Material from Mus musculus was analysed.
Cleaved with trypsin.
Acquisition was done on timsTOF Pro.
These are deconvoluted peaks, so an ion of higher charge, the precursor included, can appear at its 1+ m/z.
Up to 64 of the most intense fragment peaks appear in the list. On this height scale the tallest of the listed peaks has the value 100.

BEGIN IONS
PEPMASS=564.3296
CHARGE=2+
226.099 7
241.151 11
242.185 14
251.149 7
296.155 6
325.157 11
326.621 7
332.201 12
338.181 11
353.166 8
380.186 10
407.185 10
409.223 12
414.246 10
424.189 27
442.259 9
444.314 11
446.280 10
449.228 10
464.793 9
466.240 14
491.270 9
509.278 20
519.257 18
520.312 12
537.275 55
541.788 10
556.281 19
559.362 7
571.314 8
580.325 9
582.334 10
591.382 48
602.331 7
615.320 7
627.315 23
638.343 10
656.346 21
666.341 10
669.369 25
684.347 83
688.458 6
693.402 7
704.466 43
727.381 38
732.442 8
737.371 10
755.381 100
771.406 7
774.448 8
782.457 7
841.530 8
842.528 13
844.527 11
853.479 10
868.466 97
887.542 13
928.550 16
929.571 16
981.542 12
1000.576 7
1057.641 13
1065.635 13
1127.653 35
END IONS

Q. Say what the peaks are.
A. y_4 (444.314); y_5 +F (591.382); y_6 +L (704.466); y_7 +H (841.530); y_8 +S (928.550); y_8++ (464.793); b_5 (424.189); b_6 +L (537.275); b_7 +F (684.347); b_8 +A (755.381); b_9 +L (868.466); b_10 +L (981.542); b_10++ (491.270); y_2-H2O (242.185); b_6-H2O (519.257); b_7-H2O (666.341); b_8-H2O (737.371); a_6 (509.278); a_7 (656.346); a_8 (727.381); precursor (1127.653); int HL (251.149); int SHL (338.181)

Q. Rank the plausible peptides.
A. AGASHLFALLK, 0.99

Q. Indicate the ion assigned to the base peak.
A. What appears at m/z 755.381 is b_8, namely the first 8 residues (AGASHLFA), charge 1+.

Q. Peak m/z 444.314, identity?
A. That's y_4 at m/z 444.314, in other words the last 4 residues (ALLK), charge 1+.

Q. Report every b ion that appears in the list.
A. b5, b6, b7, b8, b9 and b10.